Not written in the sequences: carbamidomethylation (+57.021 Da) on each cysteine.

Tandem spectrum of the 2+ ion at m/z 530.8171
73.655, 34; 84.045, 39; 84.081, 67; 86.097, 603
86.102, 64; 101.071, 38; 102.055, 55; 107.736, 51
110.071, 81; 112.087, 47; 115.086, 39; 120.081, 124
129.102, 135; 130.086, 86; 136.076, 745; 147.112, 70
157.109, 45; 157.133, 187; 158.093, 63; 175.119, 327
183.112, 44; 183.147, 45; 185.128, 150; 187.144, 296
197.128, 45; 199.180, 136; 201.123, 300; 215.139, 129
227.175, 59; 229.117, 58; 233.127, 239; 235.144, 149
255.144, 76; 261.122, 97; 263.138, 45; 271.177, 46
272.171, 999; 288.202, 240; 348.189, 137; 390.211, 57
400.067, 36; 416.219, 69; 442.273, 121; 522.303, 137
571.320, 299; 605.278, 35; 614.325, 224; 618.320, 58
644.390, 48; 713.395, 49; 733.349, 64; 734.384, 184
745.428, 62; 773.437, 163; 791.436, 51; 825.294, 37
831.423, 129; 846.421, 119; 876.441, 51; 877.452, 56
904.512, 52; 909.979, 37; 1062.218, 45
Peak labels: 175.119 [y1], 288.202 [y2], 791.436 [y7], 904.512 [y8], 644.390 [b6], 773.437 [b7], 157.109 [y1-18], 158.093 [y1-17], 271.177 [y2-17], 522.303 [precursor-17^2], 84.045 [Imm-E-18], 86.097 [Imm-L/I], 102.055 [Imm-E], 112.087 [Imm-R-17], 120.081 [Imm-F]
Candidate: RLGGLFELR 0.99
Mods: none
Elemental formula: C48H81N15O12
Backbone bonds with an ion: 5 of 8
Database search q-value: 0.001
Observed mass: 1059.620 Da

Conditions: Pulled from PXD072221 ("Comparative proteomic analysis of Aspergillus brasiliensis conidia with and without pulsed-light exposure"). The specimen is from Aspergillus brasiliensis CBS 101740. Sample conditions: strain: CBS 101740; material: conidia; treatment: pulsed light; dose: 1.24 J/cm2. Proteolysis: trypsin. Spectrometer: Q Exactive HF.